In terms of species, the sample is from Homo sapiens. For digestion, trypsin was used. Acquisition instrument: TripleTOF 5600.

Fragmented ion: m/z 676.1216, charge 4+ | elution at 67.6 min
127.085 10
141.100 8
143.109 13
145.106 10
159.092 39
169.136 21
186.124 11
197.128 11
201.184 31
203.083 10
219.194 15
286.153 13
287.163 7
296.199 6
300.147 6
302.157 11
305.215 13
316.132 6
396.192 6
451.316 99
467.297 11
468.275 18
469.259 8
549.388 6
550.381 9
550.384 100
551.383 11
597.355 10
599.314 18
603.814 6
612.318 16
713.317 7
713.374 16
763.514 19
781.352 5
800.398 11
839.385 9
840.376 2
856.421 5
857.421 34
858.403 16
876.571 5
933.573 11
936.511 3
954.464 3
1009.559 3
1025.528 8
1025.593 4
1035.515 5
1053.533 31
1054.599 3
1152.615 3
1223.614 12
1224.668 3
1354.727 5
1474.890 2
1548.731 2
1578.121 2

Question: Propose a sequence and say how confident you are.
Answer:
* [iTRAQ8plex]-YMNSGPVVAMVWEGLNVVK[iTRAQ8plex], 99%

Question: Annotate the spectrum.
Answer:
  550.38 y2
  451.32 y1
  159.09 imm(W)
  857.42 b5
  1053.53 b7
  468.28 b1
  599.31 b2
  286.15 int(VW)
  800.40 b4
  197.13 int(PV)
  467.30 y6^2+
  551.38 y2 M+1
  203.08 int(AM)
  876.57 y5
  1035.52 b7-H2O
  1152.62 b8
  954.46 b6
  840.38 b5-NH3

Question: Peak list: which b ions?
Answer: b1, b2, b4, b5, b6, b7 and b8.

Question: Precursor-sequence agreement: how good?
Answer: Using the theoretical m/z of 676.1221, one obtains an error of -0.7 ppm.

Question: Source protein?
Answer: Putative nucleoside diphosphate kinase (NME2P1, O60361), residues 52 to 70 (shared; other genes: 1).

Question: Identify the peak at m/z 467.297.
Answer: At m/z 467.297 the ion is y6^2+, which denotes the last 6 residues (GLNVVK), charge 2+.